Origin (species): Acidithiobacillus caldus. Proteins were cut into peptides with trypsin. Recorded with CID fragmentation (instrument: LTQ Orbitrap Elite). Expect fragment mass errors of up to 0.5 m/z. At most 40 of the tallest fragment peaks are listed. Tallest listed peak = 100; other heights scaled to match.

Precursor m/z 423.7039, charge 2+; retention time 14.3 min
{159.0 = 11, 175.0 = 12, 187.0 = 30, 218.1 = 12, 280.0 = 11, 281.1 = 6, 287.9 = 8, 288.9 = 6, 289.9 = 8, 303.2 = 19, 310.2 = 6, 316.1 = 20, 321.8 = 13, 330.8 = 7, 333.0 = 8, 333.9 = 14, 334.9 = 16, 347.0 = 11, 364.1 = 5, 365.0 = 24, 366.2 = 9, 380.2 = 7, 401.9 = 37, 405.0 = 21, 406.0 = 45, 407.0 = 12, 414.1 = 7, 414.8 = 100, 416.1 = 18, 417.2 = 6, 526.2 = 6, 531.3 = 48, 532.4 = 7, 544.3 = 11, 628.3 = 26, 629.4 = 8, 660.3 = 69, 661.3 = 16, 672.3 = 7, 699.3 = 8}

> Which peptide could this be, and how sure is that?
{"DAEDIQR": "very high, 99%"}

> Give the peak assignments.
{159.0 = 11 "a2", 175.0 = 12 "y1", 187.0 = 30 "b2", 218.1 = 12 "unassigned", 280.0 = 11 "unassigned", 281.1 = 6 "unassigned", 287.9 = 8 "unassigned", 288.9 = 6 "unassigned", 289.9 = 8 "unassigned", 303.2 = 19 "y2", 310.2 = 6 "unassigned", 316.1 = 20 "b3", 321.8 = 13 "unassigned", 330.8 = 7 "y5^2", 333.0 = 8 "unassigned", 333.9 = 14 "unassigned", 334.9 = 16 "unassigned", 347.0 = 11 "unassigned", 364.1 = 5 "unassigned", 365.0 = 24 "unassigned", 366.2 = 9 "unassigned", 380.2 = 7 "unassigned", 401.9 = 37 "unassigned", 405.0 = 21 "unassigned", 406.0 = 45 "unassigned", 407.0 = 12 "unassigned", 414.1 = 7 "b4-NH3", 414.8 = 100 "parent-H2O^2", 416.1 = 18 "y3", 417.2 = 6 "y3 iso1", 526.2 = 6 "b5-H2O", 531.3 = 48 "y4", 532.4 = 7 "y4 iso1", 544.3 = 11 "b5", 628.3 = 26 "unassigned", 629.4 = 8 "unassigned", 660.3 = 69 "y5", 661.3 = 16 "y5 iso1", 672.3 = 7 "b6", 699.3 = 8 "unassigned"}

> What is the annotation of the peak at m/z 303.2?
The peak at m/z 303.2 belongs to y2, i.e. the last 2 residues (QR), charge 1+.

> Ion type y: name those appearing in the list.
y1, y2, y3, y4 and y5.